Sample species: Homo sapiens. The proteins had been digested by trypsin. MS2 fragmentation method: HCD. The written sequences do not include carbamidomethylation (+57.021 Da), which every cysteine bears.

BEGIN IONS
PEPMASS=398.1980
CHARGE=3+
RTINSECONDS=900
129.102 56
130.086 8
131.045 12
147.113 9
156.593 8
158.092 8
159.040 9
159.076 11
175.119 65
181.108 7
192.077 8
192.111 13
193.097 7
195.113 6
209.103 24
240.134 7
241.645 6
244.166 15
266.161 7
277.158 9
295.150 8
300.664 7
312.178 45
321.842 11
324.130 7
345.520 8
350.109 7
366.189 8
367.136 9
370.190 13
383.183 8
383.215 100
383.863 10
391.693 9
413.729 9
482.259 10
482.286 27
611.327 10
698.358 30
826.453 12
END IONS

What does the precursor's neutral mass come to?
Subtract 1.00728 from the m/z and multiply the result by 3: 1191.572 Da.

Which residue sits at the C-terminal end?
Residue: arginine (R).

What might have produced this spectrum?
(+43.01)-DAHKSEVAHR
Chance of being right: 99%
Not ruled out: none

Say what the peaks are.
131.045: a1; 156.593: y2(2+); 158.092: y1-17; 159.040: b1; 175.119: y1; 181.108: int(AH-28); 192.111: y3(2+); 209.103: int(AH); 241.645: y4(2+); 266.161: int(HK); 295.150: y2-17; 312.178: y2; 321.842: y8(3+); 345.520: y9(3+); 366.189: y3-17; 367.136: b3; 383.215: y3; 413.729: y7(2+); 482.259: y8(2+); 482.286: y4; 611.327: y5; 698.358: y6; 826.453: y7